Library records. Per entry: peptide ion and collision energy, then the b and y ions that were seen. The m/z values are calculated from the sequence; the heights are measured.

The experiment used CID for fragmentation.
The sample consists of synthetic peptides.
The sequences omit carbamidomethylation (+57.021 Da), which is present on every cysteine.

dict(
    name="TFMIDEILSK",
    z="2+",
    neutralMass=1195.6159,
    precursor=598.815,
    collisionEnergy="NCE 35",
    mz_values=np.array([234.14, 249.12, 295.18, 347.23, 380.16, 409.24, 460.31, 474.76, 493.25, 548.29, 589.36, 608.27, 704.38, 737.32, 817.47, 850.40, 948.51, 963.49, 1050.52, 1095.58]),
    intensity_values=np.array([55, 289, 1, 45, 165, 1, 32, 84, 102, 30, 43, 14, 324, 22, 381, 41, 1000, 81, 22, 8]),
    annotation=["y2", "b2", "y5(2+)", "y3", "b3", "y7(2+)", "y4", "y8(2+)", "b4", "y9(2+)", "y5", "b5", "y6", "b6", "y7", "b7", "y8", "b8", "b9", "y9"]
)

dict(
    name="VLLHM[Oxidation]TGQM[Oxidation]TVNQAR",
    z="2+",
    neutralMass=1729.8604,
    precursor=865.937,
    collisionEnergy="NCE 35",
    mz_values=np.array([246.16, 326.24, 374.21, 418.21, 463.30, 482.24, 488.26, 522.25, 561.27, 587.33, 610.34, 622.31, 634.79, 679.33, 688.37, 703.32, 711.39, 743.36, 759.86, 768.41, 816.40, 835.41, 896.47, 963.47, 1020.49, 1043.50, 1121.54, 1144.55, 1243.62, 1268.57, 1357.66, 1405.63, 1485.72, 1518.72, 1556.76]),
    intensity_values=np.array([13, 34, 109, 42, 231, 29, 420, 31, 272, 118, 317, 77, 99, 99, 242, 1000, 211, 68, 869, 77, 206, 808, 138, 115, 436, 132, 715, 19, 203, 491, 81, 50, 43, 9, 103]),
    annotation=["y2", "b3", "y3", "y7(2+)", "b4", "y8(2+)", "y4", "b9(2+)", "y10(2+)", "y5", "b5", "b11(2+)", "y11(2+)", "b12(2+)", "y6", "y12(2+)", "b6", "b13(2+)", "y13(2+)", "b7", "y14(2+)", "y7", "b8", "y8", "y9", "b9", "y10", "b10", "b11", "y11", "b12", "y12", "b13", "y13", "b14"]
)

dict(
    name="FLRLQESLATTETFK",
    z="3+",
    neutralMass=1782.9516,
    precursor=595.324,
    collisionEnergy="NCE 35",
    mz_values=np.array([198.12, 209.13, 261.16, 294.18, 313.16, 329.71, 363.69, 394.23, 395.23, 399.21, 417.26, 437.74, 455.75, 494.28, 499.26, 524.27, 529.80, 530.34, 563.78, 580.33, 625.32, 630.85, 658.40, 684.36, 695.37, 726.37, 745.90, 762.41, 787.45, 797.40, 818.95, 819.43, 874.48, 910.49, 987.56, 997.52, 1058.60, 1126.56, 1159.65, 1260.69]),
    intensity_values=np.array([9, 20, 58, 67, 33, 49, 70, 128, 123, 135, 37, 274, 76, 1000, 117, 263, 800, 500, 136, 504, 281, 103, 108, 18, 79, 951, 151, 149, 152, 987, 108, 85, 225, 70, 176, 19, 64, 5, 2, 3]),
    annotation=["y3(2+)", "b3(2+)", "b2", "y2", "y5(2+)", "b5(2+)", "y6(2+)", "b6(2+)", "y3", "y7(2+)", "b3", "b7(2+)", "y8(2+)", "b8(2+)", "y9(2+)", "y4", "b9(2+)", "b4", "y10(2+)", "b10(2+)", "y5", "b11(2+)", "b5", "y12(2+)", "b12(2+)", "y6", "b13(2+)", "y13(2+)", "b6", "y7", "y14(2+)", "b14(2+)", "b7", "y8", "b8", "y9", "b9", "y10", "b10", "b11"]
)

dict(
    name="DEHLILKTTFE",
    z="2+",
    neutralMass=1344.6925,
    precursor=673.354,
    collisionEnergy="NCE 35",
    mz_values=np.array([245.08, 295.13, 313.16, 361.20, 382.14, 396.18, 425.25, 426.25, 495.22, 497.22, 526.29, 551.32, 599.83, 608.30, 615.84, 625.32, 721.39, 738.40, 849.48, 851.49, 950.53, 964.57, 1051.58, 1101.63, 1198.65]),
    intensity_values=np.array([9, 125, 3, 1, 284, 15, 159, 50, 393, 57, 51, 602, 1000, 502, 576, 287, 378, 526, 155, 609, 50, 244, 74, 20, 28]),
    annotation=["b2", "y2", "y5(2+)", "b6(2+)", "b3", "y3", "b7(2+)", "y7(2+)", "b4", "y4", "b9(2+)", "y9(2+)", "b10(2+)", "b5", "y10(2+)", "y5", "b6", "y6", "b7", "y7", "b8", "y8", "b9", "y9", "b10"]
)

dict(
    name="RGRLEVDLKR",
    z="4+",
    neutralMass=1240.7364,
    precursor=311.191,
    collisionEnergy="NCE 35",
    mz_values=np.array([88.06, 139.44, 152.11, 175.12, 177.78, 204.79, 214.13, 242.16, 266.17, 303.21, 306.68, 315.70, 356.55, 362.55, 370.23, 380.22, 413.73, 416.30, 436.76, 470.27, 483.32, 531.32, 534.32, 543.32, 612.36, 630.39, 711.43]),
    intensity_values=np.array([1, 1, 1, 4, 2, 1, 2, 31, 3, 274, 2, 12, 40, 8, 3, 2, 1000, 11, 5, 21, 1, 3, 1, 1, 1, 1, 1]),
    annotation=["y1(2+)", "y3(3+)", "y2(2+)", "y1", "y4(3+)", "b5(3+)", "b2", "b4(2+)", "y4(2+)", "y2", "b5(2+)", "y5(2+)", "b9(3+)", "y9(3+)", "b3", "y6(2+)", "b7(2+)", "y3", "y7(2+)", "b8(2+)", "b4", "y4", "b9(2+)", "y9(2+)", "b5", "y5", "b6"]
)

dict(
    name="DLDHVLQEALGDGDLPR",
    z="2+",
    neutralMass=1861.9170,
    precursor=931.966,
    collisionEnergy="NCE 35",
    mz_values=np.array([272.17, 344.15, 385.26, 457.24, 481.20, 500.28, 511.25, 557.30, 567.79, 580.27, 596.30, 642.33, 653.82, 672.33, 682.33, 693.36, 729.35, 739.84, 760.40, 817.91, 821.42, 842.44, 874.45, 913.47, 950.46, 1021.49, 1042.52, 1134.58, 1170.57, 1191.60, 1283.66, 1306.63, 1363.65, 1382.73, 1478.68, 1519.79, 1591.76, 1634.81, 1688.81]),
    intensity_values=np.array([35, 1, 269, 3, 213, 22, 4, 456, 5, 447, 2, 1, 2, 104, 5, 246, 551, 2, 268, 108, 199, 294, 148, 457, 229, 277, 392, 455, 412, 100, 1000, 335, 32, 245, 238, 17, 147, 5, 11]),
    annotation=["y2", "b3", "y3", "y9(2+)", "b4", "y4", "b9(2+)", "y5", "b10(2+)", "b5", "b11(2+)", "y12(2+)", "b12(2+)", "y6", "b13(2+)", "b6", "y7", "b14(2+)", "y14(2+)", "y15(2+)", "b7", "y8", "y16(2+)", "y9", "b8", "b9", "y10", "b10", "y11", "b11", "y12", "b12", "b13", "y13", "b14", "y14", "b15", "y15", "b16"]
)

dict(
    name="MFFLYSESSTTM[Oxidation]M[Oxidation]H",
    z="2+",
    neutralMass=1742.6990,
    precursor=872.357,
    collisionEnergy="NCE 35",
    mz_values=np.array([279.12, 303.11, 426.18, 450.15, 478.18, 539.27, 551.20, 603.23, 652.24, 702.33, 733.30, 739.27, 789.36, 806.84, 826.31, 918.41, 955.35, 1005.44, 1042.38, 1092.47, 1193.52, 1205.44, 1294.57, 1318.53, 1441.60, 1465.60, 1588.64, 1612.67]),
    intensity_values=np.array([45, 41, 366, 163, 16, 174, 365, 55, 401, 357, 252, 507, 128, 13, 671, 202, 284, 237, 1000, 79, 50, 595, 40, 168, 29, 44, 14, 2]),
    annotation=["b2", "y2", "b3", "y3", "y8(2+)", "b4", "y4", "y10(2+)", "y5", "b5", "y12(2+)", "y6", "b6", "y13(2+)", "y7", "b7", "y8", "b8", "y9", "b9", "b10", "y10", "b11", "y11", "b12", "y12", "b13", "y13"]
)

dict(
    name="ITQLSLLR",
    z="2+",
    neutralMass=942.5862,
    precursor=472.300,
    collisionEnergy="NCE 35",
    mz_values=np.array([175.12, 215.14, 244.66, 288.20, 301.21, 343.20, 365.23, 401.29, 415.76, 456.28, 488.32, 543.31, 601.40, 656.40, 729.46, 769.48, 830.51]),
    intensity_values=np.array([72, 282, 18, 155, 1, 151, 461, 169, 237, 265, 613, 57, 558, 58, 1000, 65, 157]),
    annotation=["y1", "b2", "y4(2+)", "y2", "y5(2+)", "b3", "y6(2+)", "y3", "y7(2+)", "b4", "y4", "b5", "y5", "b6", "y6", "b7", "y7"]
)

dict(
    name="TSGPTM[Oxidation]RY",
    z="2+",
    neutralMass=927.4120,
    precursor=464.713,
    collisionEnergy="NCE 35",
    mz_values=np.array([182.08, 189.09, 246.11, 293.64, 338.18, 342.16, 343.16, 370.67, 374.18, 414.19, 444.21, 485.22, 586.27, 591.24, 683.32, 740.34, 747.35, 827.37]),
    intensity_values=np.array([15, 175, 17, 12, 59, 219, 13, 1000, 63, 248, 6, 52, 53, 6, 179, 621, 13, 21]),
    annotation=["y1", "b2", "b3", "y4(2+)", "y2", "y5(2+)", "b4", "y6(2+)", "b7(2+)", "y7(2+)", "b5", "y3", "y4", "b6", "y5", "y6", "b7", "y7"]
)

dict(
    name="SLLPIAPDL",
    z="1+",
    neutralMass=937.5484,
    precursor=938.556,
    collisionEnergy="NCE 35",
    mz_values=np.array([314.21, 344.18, 411.26, 415.22, 524.34, 595.38, 625.36, 692.43, 738.44, 807.46, 851.52]),
    intensity_values=np.array([1, 128, 16, 128, 31, 919, 1000, 21, 146, 102, 3]),
    annotation=["b3", "y3", "b4", "y4", "b5", "b6", "y6", "b7", "y7", "b8", "y8"]
)

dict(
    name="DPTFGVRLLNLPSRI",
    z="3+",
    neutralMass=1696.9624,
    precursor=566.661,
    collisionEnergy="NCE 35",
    mz_values=np.array([188.12, 213.09, 236.65, 288.20, 293.19, 314.13, 350.21, 375.24, 387.20, 406.75, 443.74, 461.20, 463.30, 472.29, 500.28, 518.22, 541.35, 557.31, 585.37, 590.88, 613.85, 617.29, 619.39, 662.37, 692.92, 699.41, 705.89, 743.45, 773.39, 783.94, 791.98, 812.50, 886.48, 925.58, 999.56, 1113.61, 1226.69]),
    intensity_values=np.array([1, 34, 44, 13, 10, 86, 11, 18, 21, 10, 239, 67, 6, 539, 155, 34, 94, 40, 59, 101, 245, 29, 1000, 5, 562, 248, 2, 274, 11, 14, 9, 13, 37, 7, 24, 22, 14]),
    annotation=["y3(2+)", "b2", "y4(2+)", "y2", "y5(2+)", "b3", "y6(2+)", "y3", "b7(2+)", "y7(2+)", "b8(2+)", "b4", "y8(2+)", "y4", "b9(2+)", "b5", "y9(2+)", "b10(2+)", "y5", "y10(2+)", "b11(2+)", "b6", "y11(2+)", "b12(2+)", "y12(2+)", "y6", "b13(2+)", "y13(2+)", "b7", "b14(2+)", "y14(2+)", "y7", "b8", "y8", "b9", "b10", "b11"]
)

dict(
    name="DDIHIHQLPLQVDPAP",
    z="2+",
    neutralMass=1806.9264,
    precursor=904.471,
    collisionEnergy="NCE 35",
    mz_values=np.array([284.16, 344.15, 399.19, 481.20, 498.26, 535.27, 591.82, 594.29, 626.31, 655.85, 664.37, 705.38, 731.35, 739.40, 762.89, 789.44, 811.42, 836.45, 846.94, 846.96, 949.54, 972.49, 1069.54, 1077.59, 1182.63, 1214.65, 1310.69, 1327.74, 1409.75, 1464.80, 1524.78, 1692.87, 1692.91]),
    intensity_values=np.array([80, 3, 54, 26, 18, 3, 2, 32, 115, 49, 8, 109, 43, 19, 252, 160, 139, 254, 1000, 1000, 33, 316, 16, 14, 63, 27, 62, 11, 138, 2, 330, 4, 4]),
    annotation=["y3", "b3", "y4", "b4", "y5", "b9(2+)", "b10(2+)", "b5", "y6", "b11(2+)", "y12(2+)", "b12(2+)", "b6", "y7", "b13(2+)", "y14(2+)", "b14(2+)", "y8", "b15(2+)", "y15(2+)", "y9", "b8", "b9", "y10", "b10", "y11", "b11", "y12", "b12", "y13", "b13", "b15", "y15"]
)